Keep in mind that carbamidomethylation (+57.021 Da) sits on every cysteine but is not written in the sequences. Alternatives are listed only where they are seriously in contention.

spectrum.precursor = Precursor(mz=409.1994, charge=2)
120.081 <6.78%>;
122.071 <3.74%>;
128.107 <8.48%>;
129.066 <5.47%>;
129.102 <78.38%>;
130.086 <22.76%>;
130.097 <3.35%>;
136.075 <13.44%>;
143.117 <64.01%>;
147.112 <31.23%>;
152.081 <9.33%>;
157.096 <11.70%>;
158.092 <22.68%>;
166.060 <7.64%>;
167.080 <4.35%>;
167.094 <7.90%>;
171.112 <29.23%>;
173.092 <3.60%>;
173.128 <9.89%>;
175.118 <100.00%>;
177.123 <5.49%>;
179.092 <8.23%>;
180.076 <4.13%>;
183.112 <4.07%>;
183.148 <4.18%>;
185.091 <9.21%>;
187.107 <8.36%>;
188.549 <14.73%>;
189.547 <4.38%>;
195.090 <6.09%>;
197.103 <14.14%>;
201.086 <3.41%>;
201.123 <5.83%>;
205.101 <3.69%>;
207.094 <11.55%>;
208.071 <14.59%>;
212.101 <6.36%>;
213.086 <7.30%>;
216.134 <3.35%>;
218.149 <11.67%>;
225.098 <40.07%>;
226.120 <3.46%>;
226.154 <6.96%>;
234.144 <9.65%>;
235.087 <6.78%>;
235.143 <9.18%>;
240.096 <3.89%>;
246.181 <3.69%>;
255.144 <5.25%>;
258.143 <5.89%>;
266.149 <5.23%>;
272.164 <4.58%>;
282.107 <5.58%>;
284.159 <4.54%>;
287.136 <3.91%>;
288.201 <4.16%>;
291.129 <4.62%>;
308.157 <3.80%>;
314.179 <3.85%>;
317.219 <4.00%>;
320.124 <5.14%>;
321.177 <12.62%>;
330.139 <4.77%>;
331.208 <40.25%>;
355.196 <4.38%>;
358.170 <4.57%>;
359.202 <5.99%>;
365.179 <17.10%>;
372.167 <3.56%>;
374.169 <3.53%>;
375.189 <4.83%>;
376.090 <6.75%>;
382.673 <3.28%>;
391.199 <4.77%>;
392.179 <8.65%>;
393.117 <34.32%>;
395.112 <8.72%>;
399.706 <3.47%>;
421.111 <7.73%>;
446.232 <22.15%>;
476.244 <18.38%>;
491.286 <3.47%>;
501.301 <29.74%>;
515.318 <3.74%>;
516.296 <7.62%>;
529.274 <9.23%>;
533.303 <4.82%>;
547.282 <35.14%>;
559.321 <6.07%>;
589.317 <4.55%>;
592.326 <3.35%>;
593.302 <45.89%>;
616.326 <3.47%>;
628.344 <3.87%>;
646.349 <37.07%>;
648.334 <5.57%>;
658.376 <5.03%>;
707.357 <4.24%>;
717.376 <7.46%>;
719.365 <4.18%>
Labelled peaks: 175.12 y1 +R, 331.21 y3 +GV, 446.23 y4 +D, 593.30 y5 +F, 225.10 b2 +SH, 372.17 b3 +F, 158.09 y1-NH3, 314.18 y3-NH3, 197.10 a2, 320.12 internal-FDG, 120.08 imm. F
Peptide: SHFDGVR [90%]
Molecular formula: C35H52N12O11 | Precursor error: -4.4 ppm | Explained intensity: 26% | Backbone bonds with an ion: 4 of 6 | Neutral mass: 816.384 Da

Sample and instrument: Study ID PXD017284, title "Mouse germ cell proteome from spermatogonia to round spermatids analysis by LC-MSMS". The sample was prepared from Mus musculus. Sample details: material: male germ cells; fraction: fraction 1. Protein digestion was performed with trypsin. Acquisition details: instrument Q Exactive HF, fragmentation HCD.